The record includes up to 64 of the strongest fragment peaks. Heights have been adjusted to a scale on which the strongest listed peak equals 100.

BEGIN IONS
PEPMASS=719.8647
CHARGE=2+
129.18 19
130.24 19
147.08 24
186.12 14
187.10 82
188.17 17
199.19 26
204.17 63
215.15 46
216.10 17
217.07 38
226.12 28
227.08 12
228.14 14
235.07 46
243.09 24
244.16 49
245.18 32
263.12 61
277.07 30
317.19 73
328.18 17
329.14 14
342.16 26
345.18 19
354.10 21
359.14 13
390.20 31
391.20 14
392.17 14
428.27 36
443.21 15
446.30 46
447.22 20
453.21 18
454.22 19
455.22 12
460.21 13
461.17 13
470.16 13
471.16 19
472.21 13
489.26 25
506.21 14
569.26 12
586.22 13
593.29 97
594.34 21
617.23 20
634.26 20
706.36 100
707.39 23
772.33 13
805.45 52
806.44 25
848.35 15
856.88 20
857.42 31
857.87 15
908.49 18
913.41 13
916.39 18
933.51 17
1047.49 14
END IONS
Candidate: FDENQVIFELGK
Est. probability: 99%
PTMs: none
Mass error: +0.6 ppm
Matched intensity: 48%
Bonds covered: 10 of 11
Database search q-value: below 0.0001
Species: Trichodesmium erythraeum
Matched peaks:
ion	m/z
y6	706.36
y5	593.29
y2-NH3	187.10
y3	317.19
y2	204.17
b2	263.12
y7	805.45
y4	446.30
a2	235.07
y7 iso1	806.44
y1	147.08
y6 iso1	707.39
y5 iso1	594.34
b5-NH3	617.23
b5	634.26
y8	933.51
b3	392.17
y2-H2O	186.12
b4	506.21
y9	1047.49

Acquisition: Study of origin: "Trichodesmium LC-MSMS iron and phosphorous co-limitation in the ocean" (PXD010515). organism=Trichodesmium erythraeum IMS101. Sample details: strain: IMS101. Digest: trypsin. The instrument was Orbitrap Fusion. Low-resolution MS/MS; allow 0.5 m/z on fragment masses.